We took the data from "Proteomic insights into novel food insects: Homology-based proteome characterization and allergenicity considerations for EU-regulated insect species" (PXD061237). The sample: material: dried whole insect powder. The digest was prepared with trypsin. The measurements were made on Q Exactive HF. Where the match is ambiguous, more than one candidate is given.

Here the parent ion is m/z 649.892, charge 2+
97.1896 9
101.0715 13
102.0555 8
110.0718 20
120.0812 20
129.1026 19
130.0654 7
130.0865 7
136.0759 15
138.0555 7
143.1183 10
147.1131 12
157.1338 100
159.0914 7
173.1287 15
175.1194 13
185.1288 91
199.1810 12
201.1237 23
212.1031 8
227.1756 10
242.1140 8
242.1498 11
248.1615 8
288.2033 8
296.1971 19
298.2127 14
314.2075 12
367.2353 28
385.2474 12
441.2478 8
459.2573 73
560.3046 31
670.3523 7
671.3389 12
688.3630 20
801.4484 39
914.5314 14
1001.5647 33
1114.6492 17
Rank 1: AILSLLQTPNTK, confident, 99%
Modifications: none | Elemental formula: C58H103N15O18 | Monoisotopic mass: 1297.7606 Da | Cleavages seen: 9 of 11 | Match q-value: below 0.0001 | From protein: Apolipophorins (Q9U943) | Precursor neutral mass: 1297.769 Da | Order taken from the database: A1-I2, P9-N10
Peak labels: imm Q = 101.0715, y1-H2O = 129.1026, y1-NH3 = 130.0865, y1 = 147.1131, a2 = 157.1338, int. LS-CO = 173.1287, b2 = 185.1288, int. IL-CO = 199.1810, int. LS = 201.1237, int. PN = 212.1031, int. IL = 227.1756, int. LQ = 242.1498, y2 = 248.1615, int. ILS-H2O = 296.1971, b3 = 298.2127, int. ILS = 314.2075, b4-H2O = 367.2353, b4 = 385.2474, y4-H2O = 441.2478, y4 = 459.2573, y5 = 560.3046, y6-H2O = 670.3523, y6-NH3 = 671.3389, y6 = 688.3630, y7 = 801.4484, y8 = 914.5314, y9 = 1001.5647, y10 = 1114.6492